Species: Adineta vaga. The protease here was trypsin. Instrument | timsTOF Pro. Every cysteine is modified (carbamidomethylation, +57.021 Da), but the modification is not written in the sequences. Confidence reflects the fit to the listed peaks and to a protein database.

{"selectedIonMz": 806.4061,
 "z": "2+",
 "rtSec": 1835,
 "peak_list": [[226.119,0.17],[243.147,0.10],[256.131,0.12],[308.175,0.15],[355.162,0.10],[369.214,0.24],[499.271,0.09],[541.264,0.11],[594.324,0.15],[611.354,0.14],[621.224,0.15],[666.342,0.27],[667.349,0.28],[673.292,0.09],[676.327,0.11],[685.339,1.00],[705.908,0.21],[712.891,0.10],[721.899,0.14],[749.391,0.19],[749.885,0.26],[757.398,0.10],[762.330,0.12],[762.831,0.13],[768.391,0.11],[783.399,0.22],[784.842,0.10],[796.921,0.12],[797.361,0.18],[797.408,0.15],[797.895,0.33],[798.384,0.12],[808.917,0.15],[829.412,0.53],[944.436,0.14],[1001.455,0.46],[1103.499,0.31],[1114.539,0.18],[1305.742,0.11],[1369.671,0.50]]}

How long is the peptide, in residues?
Length: 15 residues.

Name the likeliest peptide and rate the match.
1) NKPSAIGDYPSSTFK 99%

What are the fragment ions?
b2-NH3 (226.119), b2 (243.147), PSA internal (256.131), PSAI internal (369.214), PSAIGD internal (541.264), b6-NH3 (594.324), b6 (611.354), y6 (666.342), y13-H2O^2 (676.327), y13^2 (685.339), y14^2 (749.391), b8 (783.399), precursor-H2O^2 (797.408), precursor-NH3^2 (797.895), y7 (829.412), y8 (944.436), y9 (1001.455), y10 (1114.539), y13 (1369.671)

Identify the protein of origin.
RRM domain-containing protein (EDS130_LOCUS21970, A0A814S0F6, Adineta ricciae), residues 290 to 304; the same sequence is also encoded elsewhere (other genes: 2).

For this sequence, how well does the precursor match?
A theoretical m/z of 806.4043 puts the error at +2.2 ppm.